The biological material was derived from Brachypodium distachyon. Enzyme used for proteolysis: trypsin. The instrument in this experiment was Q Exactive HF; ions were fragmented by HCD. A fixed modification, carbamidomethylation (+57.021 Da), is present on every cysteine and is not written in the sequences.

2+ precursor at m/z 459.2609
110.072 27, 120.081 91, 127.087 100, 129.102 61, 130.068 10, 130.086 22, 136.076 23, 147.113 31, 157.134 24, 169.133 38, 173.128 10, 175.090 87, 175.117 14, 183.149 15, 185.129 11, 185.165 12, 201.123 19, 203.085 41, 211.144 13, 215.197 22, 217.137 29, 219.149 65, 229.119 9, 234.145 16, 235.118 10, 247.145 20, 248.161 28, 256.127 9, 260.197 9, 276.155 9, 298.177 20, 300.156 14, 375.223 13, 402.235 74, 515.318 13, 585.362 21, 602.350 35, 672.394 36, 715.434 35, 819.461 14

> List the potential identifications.
AMLSLPASK
Estimated probability: 0.99

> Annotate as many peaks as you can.
175.090 → a2
402.235 → y4
129.102 → y1-H2O
203.085 → b2
602.350 → y6
715.434 → y7
147.113 → y1
130.086 → y1-NH3
298.177 → internal SLP
234.145 → y2
515.318 → y5
256.127 → internal PAS

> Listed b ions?
b2.

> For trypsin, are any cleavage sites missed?
Missed cleavages: none.

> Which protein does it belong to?
Chorismate synthase (LOC100832184, I1H7C4), residues 290 to 298.

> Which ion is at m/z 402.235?
The annotation at m/z 402.235 is y4, which stands for the last 4 residues (PASK), charge 1+.